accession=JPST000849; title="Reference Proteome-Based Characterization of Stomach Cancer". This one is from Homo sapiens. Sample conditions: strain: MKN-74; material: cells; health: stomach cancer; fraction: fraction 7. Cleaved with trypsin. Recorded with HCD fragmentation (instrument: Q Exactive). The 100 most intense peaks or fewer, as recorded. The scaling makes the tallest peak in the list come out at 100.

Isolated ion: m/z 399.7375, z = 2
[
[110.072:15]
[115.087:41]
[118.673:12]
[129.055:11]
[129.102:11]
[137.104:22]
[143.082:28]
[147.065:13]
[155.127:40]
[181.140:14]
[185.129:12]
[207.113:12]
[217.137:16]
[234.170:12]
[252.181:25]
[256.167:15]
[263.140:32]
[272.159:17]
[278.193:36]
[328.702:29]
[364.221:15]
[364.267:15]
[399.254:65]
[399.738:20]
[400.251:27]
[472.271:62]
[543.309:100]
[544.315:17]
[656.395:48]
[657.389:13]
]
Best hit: AALAGHPR(+6)
Estimated probability: 99%
Modifications: a heavy SILAC label on R8
Mass error: +0.1 ppm
Bond coverage: 6 of 7
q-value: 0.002
From protein: Platelet-activating factor acetylhydrolase IB subunit alpha1 (PAFAH1B3, Q15102)
Protein positions: 161-168
Residues the ladder does not order: G5-H6
Peak assignments: Imm-H (110.072); a2+ (115.087); b2+ (143.082); y1+ (181.140); int AL (185.129); b3+ (256.167); y5++ (272.159); y2+ (278.193); y6++ (328.702); y7++ (364.221); parent++ (399.738); y4+ (472.271); y5+ (543.309); y5+ M+1 (544.315); y6+ (656.395)